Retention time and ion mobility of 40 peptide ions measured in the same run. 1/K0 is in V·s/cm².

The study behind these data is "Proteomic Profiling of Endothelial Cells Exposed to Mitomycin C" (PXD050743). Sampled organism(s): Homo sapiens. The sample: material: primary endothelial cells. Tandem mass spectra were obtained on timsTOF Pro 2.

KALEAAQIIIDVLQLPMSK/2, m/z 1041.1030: 63.0 min, 1/K0 1.287
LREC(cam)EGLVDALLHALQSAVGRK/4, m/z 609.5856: 61.7 min, 1/K0 0.873
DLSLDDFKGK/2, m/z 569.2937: 25.3 min, 1/K0 0.898
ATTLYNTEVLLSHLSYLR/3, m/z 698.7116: 57.4 min, 1/K0 0.963
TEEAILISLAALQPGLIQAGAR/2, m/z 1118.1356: 61.6 min, 1/K0 1.409
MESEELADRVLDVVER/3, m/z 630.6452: 48.8 min, 1/K0 0.808
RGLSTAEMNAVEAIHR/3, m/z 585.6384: 22.5 min, 1/K0 0.870
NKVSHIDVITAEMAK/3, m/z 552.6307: 20.8 min, 1/K0 0.836
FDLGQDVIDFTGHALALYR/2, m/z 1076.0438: 61.5 min, 1/K0 1.248
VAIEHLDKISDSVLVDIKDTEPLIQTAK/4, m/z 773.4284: 53.9 min, 1/K0 1.018
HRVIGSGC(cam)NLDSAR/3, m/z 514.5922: 8.5 min, 1/K0 0.831
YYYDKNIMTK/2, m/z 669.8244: 15.7 min, 1/K0 0.999
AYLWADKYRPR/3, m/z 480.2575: 19.7 min, 1/K0 0.808
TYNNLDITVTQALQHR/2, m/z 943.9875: 37.3 min, 1/K0 1.206
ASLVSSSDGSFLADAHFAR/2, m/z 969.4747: 39.2 min, 1/K0 1.245
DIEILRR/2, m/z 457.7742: 19.6 min, 1/K0 0.806
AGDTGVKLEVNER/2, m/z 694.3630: 13.8 min, 1/K0 1.046
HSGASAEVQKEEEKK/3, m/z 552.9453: 5.6 min, 1/K0 0.873
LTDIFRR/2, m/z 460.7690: 18.2 min, 1/K0 0.823
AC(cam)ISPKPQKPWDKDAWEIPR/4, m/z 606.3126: 28.0 min, 1/K0 0.926
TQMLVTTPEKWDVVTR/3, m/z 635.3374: 37.5 min, 1/K0 0.876
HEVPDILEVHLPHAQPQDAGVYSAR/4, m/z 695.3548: 38.2 min, 1/K0 0.940
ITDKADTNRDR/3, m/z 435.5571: 5.2 min, 1/K0 0.762
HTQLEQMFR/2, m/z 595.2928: 20.6 min, 1/K0 0.908
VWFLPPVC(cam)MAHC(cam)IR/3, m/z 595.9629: 53.2 min, 1/K0 0.913
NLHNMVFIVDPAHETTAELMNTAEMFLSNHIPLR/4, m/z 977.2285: 62.7 min, 1/K0 1.195
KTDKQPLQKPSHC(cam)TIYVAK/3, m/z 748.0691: 9.7 min, 1/K0 0.961
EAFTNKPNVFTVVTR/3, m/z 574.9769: 32.5 min, 1/K0 0.794
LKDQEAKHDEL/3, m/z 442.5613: 7.1 min, 1/K0 0.776
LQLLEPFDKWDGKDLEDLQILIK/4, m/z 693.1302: 60.8 min, 1/K0 0.929
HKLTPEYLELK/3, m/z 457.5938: 21.0 min, 1/K0 0.825
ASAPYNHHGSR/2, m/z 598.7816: 2.7 min, 1/K0 0.879
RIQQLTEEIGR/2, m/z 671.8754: 17.6 min, 1/K0 0.985
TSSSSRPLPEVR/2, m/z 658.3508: 11.0 min, 1/K0 0.974
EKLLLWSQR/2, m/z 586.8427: 28.2 min, 1/K0 0.930
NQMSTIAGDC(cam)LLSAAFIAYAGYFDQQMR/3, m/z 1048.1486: 63.6 min, 1/K0 1.270
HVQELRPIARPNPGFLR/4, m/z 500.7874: 23.4 min, 1/K0 0.855
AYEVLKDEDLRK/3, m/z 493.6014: 14.9 min, 1/K0 0.780
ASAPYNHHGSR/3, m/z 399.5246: 2.7 min, 1/K0 0.741
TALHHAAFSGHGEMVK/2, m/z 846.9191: 9.6 min, 1/K0 1.107